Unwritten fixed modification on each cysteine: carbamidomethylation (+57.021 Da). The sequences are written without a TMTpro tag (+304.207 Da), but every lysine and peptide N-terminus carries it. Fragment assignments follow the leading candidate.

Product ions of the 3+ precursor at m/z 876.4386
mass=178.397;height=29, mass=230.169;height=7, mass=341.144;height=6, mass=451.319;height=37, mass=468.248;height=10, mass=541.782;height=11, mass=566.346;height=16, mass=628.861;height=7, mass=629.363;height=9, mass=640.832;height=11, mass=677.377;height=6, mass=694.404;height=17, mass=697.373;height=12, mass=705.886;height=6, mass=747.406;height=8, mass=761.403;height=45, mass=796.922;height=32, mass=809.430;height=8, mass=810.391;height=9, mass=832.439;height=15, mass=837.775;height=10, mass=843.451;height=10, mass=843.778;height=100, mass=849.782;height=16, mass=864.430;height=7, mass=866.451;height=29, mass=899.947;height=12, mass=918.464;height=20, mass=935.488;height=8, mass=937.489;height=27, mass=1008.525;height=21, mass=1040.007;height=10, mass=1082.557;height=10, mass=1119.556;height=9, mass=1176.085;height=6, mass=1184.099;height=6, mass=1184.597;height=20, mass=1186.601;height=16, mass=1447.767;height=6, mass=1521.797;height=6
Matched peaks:
- y1 +K, 451.319
- y2 +D, 566.346
- y3 +Q, 694.404
- y4 +D, 809.430
- y5 +G, 866.451
- y6 +A, 937.489
- y7 +A, 1008.525
- y11, 1447.767
- b10^2, 810.391
- y3-NH3, 677.377
- y8-NH3, 1119.556
- b5-H3PO4, 935.488
- b5-H3PO4^2, 468.248
- b6-H3PO4, 1082.557
- b6-H3PO4^2, 541.782
- b8-H3PO4^2, 640.832
- b9-H3PO4^2, 697.373
- b10-H3PO4, 1521.797
- b10-H3PO4^2, 761.403
- b11-H3PO4^2, 796.922
- b12-H3PO4^2, 832.439
- b14-H3PO4^2, 918.464
- b16-H3PO4^2, 1040.007
- precursor-H3PO4^3, 843.778
Shortlist:
- FS[Phospho]REEFPTLQAAGDQDK (99%)
Theoretical neutral mass: 2626.2925 Da
Mass error: +0.5 ppm
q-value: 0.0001
From protein: Protein PRRC2A (PRRC2A, P48634)
Organism: Homo sapiens
Observed mass: 2626.294 Da
Stretches of unproven order: F1-F6, P7-Q10

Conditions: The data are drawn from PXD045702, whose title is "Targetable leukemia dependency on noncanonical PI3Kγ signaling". This sample is of Homo sapiens origin. Recorded for this sample: extract: phosphopeptide enrichment (Fe-NTA). Digestion protease: trypsin. Instrument and fragmentation method: Orbitrap Fusion Lumos, HCD.